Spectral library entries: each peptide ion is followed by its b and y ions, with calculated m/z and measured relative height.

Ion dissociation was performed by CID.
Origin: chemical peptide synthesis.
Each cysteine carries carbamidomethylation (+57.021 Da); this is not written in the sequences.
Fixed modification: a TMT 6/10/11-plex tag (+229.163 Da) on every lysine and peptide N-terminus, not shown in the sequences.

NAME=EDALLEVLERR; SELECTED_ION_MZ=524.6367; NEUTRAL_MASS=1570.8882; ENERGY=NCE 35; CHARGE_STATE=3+
[166.114:0.280] [y2^2],
[175.119:0.510] [y1],
[230.635:0.490] [y3^2],
[287.177:0.050] [y4^2],
[331.220:0.110] [y2],
[336.711:0.330] [y5^2],
[359.213:0.120] [b1],
[401.233:0.090] [y6^2],
[457.775:0.210] [y7^2],
[460.263:0.250] [y3],
[474.240:0.350] [b2],
[514.317:0.110] [y8^2],
[545.277:0.220] [b3],
[549.835:0.450] [y9^2],
[573.347:0.410] [y4],
[607.349:0.120] [y10^2],
[658.361:0.520] [b4],
[672.415:1.000] [y5],
[699.396:0.600] [b10^2],
[771.445:0.190] [b5],
[801.458:0.040] [y6],
[900.488:0.290] [b6],
[999.556:0.080] [b7],
[1112.640:0.030] [b8],
[1241.683:0.160] [b9]
END

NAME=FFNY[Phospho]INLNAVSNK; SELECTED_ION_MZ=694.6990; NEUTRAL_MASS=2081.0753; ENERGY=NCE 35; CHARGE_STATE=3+
[289.179:0.020] [y3^2],
[338.713:0.030] [y4^2],
[374.232:0.040] [y5^2],
[376.276:0.420] [y1],
[377.239:0.120] [b1],
[431.253:0.040] [y6^2],
[487.795:0.040] [y7^2],
[490.319:0.260] [y2],
[524.307:0.070] [b2],
[544.817:0.070] [y8^2],
[577.351:0.780] [y3],
[601.359:0.110] [y9^2],
[638.350:0.520] [b3],
[676.419:1.000] [y4],
[722.874:0.060] [y10^2],
[747.456:0.120] [y5],
[779.895:0.080] [y11^2],
[861.499:0.110] [y6],
[881.380:0.060] [b4],
[974.583:0.020] [y7],
[994.464:0.090] [b5],
[1088.626:0.020] [y8],
[1108.507:0.130] [b6],
[1201.710:0.010] [y9],
[1221.591:0.070] [b7],
[1335.634:0.020] [b8]
END

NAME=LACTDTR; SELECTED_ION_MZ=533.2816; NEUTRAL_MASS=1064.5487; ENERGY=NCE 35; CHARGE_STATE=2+
[175.119:0.040] [y1],
[276.167:0.720] [y2],
[343.254:0.020] [b1],
[414.291:0.020] [b2],
[574.322:0.010] [b3],
[652.272:0.070] [y5],
[675.370:0.020] [b4],
[723.309:0.030] [y6],
[790.397:1.000] [b5],
[891.444:0.020] [b6]
END

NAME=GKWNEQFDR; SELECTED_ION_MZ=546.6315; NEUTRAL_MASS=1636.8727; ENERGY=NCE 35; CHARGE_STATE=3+
[175.119:0.210] [y1],
[290.146:0.010] [y2],
[322.728:0.050] [b2^2],
[415.768:0.070] [b3^2],
[437.214:0.020] [y3],
[565.273:0.110] [y4],
[601.340:0.330] [b6^2],
[644.450:0.010] [b2],
[674.874:0.080] [b7^2],
[676.351:0.050] [y8^2],
[694.315:0.020] [y5],
[732.388:1.000] [b8^2],
[808.358:0.020] [y6],
[994.438:0.020] [y7]
END

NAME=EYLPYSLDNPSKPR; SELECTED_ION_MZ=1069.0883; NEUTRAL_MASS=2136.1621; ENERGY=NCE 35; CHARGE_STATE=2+
[359.213:0.100] [b1],
[522.276:0.320] [b2],
[629.430:0.020] [y3],
[635.360:0.450] [b3],
[703.385:0.020] [y10^2],
[716.462:0.160] [y4],
[732.413:0.070] [b4],
[751.912:0.090] [y11^2],
[808.454:0.020] [y12^2],
[813.514:0.180] [y5],
[889.986:0.100] [y13^2],
[895.476:0.070] [b5],
[927.557:1.000] [y6],
[933.506:0.060] [b12^2],
[982.032:0.060] [b13^2],
[982.508:0.070] [b6],
[1042.584:0.090] [y7],
[1095.592:0.020] [b7],
[1155.668:0.050] [y8],
[1210.619:0.720] [b8],
[1242.700:0.070] [y9],
[1324.662:0.090] [b9],
[1405.764:0.170] [y10],
[1421.715:0.160] [b10],
[1502.816:0.740] [y11],
[1508.747:0.020] [b11],
[1615.901:0.090] [y12],
[1778.964:0.100] [y13],
[1866.005:0.060] [b12],
[1963.058:0.040] [b13]
END

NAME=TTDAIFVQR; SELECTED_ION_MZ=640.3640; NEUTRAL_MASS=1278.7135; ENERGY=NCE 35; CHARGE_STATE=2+
[303.178:0.050] [y2],
[331.218:0.060] [b1],
[402.246:0.030] [y3],
[432.266:0.040] [b2],
[475.259:0.020] [y8^2],
[547.292:0.930] [b3],
[549.314:0.080] [y4],
[618.330:0.430] [b4],
[662.398:0.040] [y5],
[731.414:0.350] [b5],
[733.436:1.000] [y6],
[848.462:0.070] [y7],
[878.482:0.350] [b6],
[949.510:0.180] [y8],
[977.551:0.210] [b7],
[1105.609:0.150] [b8]
END